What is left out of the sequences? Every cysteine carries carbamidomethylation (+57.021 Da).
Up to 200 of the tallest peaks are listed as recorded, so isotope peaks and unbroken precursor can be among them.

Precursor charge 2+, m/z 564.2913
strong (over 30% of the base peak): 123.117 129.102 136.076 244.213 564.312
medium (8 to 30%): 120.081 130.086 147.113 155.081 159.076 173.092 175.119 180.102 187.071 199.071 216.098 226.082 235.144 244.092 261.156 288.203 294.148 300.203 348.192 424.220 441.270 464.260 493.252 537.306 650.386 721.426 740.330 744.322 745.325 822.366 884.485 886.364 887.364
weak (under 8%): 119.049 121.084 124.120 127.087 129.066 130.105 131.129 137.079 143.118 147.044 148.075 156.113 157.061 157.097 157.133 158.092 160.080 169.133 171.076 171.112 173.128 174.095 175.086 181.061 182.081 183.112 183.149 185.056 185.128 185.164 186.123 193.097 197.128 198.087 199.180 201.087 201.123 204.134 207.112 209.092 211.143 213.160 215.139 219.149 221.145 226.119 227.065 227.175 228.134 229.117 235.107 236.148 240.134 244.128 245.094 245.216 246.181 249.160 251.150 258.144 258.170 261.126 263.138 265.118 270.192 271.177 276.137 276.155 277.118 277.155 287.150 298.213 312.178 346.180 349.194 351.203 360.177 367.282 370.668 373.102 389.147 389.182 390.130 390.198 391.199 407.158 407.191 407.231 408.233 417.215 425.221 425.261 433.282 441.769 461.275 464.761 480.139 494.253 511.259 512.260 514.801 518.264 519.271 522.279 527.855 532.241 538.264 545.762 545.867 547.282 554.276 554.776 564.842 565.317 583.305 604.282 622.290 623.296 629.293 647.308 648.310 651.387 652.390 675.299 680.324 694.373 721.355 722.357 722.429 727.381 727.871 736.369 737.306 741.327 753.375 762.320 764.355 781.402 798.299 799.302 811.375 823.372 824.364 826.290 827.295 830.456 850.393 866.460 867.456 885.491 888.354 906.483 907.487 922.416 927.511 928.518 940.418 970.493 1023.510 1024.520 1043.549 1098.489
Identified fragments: 147.11 -> y1, 261.16 -> y2, 424.22 -> y3, 537.31 -> y4, 650.39 -> y5, 721.43 -> y6, 884.49 -> y7, 244.09 -> b2, 407.16 -> b3, 129.10 -> y1-H2O, 130.09 -> y1-NH3, 244.13 -> y2-NH3, 407.19 -> y3-NH3, 226.08 -> b2-H2O, 227.07 -> b2-NH3, 389.15 -> b3-H2O, 390.13 -> b3-NH3, 850.39 -> b7-NH3, 216.10 -> a2, 298.21 -> ALL internal, 348.19 -> YAL internal, 391.20 -> LYN internal, 461.28 -> YALL internal, 136.08 -> imm(Y), 130.11 -> y1-H2O M+1, 137.08 -> imm(Y) M+1, 245.09 -> b2 M+1, 349.19 -> YAL internal M+1, 425.22 -> y3 M+1, 651.39 -> y5 M+1, 652.39 -> y5 M+2, 722.43 -> y6 M+1, 885.49 -> y7 M+1
Best match: NEYALLYNK 99%
Share of listed intensity explained: 30%; Bond coverage: 7 of 8; Organism: Entamoeba histolytica

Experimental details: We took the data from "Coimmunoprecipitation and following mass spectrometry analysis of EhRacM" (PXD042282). The sample is from Entamoeba histolytica HM-1:IMSS. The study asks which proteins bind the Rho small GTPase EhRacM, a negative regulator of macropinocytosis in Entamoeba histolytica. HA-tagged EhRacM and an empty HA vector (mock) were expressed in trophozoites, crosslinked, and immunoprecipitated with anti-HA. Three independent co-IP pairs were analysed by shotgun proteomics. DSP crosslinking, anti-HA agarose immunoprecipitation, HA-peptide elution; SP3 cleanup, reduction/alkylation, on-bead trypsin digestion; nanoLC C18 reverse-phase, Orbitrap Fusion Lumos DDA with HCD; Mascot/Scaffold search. Experimental condition: strain: HM-1:IMSS; material: trophozoites; genotype: HA-EhRacM overexpression; treatment: DSP crosslinking; medium: BIS medium; extract: anti-HA co-immunoprecipitation eluate. The enzyme used for digestion was trypsin. Measurements were performed with Orbitrap Fusion Lumos as the instrument.